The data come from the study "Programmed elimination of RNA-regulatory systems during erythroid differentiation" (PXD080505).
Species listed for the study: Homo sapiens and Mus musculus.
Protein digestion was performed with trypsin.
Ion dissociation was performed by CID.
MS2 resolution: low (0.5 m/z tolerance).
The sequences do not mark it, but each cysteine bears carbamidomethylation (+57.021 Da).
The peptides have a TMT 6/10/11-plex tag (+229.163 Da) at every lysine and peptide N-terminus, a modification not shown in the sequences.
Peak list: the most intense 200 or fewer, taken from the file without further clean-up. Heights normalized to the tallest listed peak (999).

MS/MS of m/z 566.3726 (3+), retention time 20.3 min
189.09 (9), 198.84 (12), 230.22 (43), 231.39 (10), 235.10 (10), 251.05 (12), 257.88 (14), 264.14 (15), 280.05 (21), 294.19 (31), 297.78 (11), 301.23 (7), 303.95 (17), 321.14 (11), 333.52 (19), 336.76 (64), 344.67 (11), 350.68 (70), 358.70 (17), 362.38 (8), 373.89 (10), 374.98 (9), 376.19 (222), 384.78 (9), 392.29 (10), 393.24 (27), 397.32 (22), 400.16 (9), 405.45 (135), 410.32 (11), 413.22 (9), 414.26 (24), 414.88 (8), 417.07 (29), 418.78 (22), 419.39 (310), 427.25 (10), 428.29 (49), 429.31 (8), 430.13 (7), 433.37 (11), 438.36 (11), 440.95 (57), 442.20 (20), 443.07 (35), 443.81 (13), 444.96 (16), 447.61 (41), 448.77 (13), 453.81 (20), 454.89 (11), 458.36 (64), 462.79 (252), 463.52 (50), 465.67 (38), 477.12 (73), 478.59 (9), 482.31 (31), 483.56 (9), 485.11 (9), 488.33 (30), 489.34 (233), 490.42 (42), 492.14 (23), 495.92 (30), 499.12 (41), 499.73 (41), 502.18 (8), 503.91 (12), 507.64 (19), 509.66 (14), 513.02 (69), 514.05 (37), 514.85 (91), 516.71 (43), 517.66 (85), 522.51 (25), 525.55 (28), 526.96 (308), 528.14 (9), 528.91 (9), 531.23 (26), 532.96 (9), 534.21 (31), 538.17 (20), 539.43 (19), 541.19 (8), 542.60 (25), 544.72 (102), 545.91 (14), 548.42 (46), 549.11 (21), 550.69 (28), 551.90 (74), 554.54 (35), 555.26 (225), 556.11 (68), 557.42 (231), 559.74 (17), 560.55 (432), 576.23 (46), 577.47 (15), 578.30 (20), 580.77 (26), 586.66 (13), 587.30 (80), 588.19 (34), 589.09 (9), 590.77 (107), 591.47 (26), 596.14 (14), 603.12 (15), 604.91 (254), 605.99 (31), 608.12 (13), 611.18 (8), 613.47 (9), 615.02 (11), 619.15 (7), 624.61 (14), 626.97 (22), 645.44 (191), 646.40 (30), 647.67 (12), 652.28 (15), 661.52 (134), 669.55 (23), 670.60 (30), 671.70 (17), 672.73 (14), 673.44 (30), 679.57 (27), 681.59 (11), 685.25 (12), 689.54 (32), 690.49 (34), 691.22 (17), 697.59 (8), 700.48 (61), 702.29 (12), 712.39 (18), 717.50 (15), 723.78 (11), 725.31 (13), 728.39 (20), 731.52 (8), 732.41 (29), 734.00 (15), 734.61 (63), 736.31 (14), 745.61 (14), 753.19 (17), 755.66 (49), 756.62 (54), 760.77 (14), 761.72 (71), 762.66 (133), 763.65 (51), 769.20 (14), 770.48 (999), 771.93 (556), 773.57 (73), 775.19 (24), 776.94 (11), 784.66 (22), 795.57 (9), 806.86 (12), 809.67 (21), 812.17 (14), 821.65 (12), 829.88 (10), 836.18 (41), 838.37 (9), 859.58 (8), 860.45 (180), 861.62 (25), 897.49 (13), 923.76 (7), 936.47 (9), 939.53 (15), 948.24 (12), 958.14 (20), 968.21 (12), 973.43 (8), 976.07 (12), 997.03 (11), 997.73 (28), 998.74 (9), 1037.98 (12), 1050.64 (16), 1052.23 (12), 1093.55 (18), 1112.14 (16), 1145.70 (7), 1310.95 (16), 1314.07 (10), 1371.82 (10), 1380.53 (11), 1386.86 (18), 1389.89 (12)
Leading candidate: KLHSQGVLK
Probability: 0.99
Lower-ranked matches: -
Formula: C69[13C]12H140N17[15N]3O18
Theoretical neutral mass: 1696.0968 Da
Precursor mass error: -0.5 ppm
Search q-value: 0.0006
Neutral mass: 1696.096 Da
Order not shown by the fragments: none
Marked peaks:
y_1+ 376.19
b_3++ 419.39
b_4++ 462.79
y_2+ 489.34
y_2+ isotope 490.42
b_5-H2O++ 517.66
b_5++ 526.96
b_6++ 555.26
p-H2O+++ 560.55
b_1+ 587.30
b_1+ isotope 588.19
b_7++ 604.91
y_4+ 645.44
y_4+ isotope 646.40
b_8++ 661.52
b_2+ 700.48
y_5+ 773.57
y_6+ 860.45
y_6+ isotope 861.62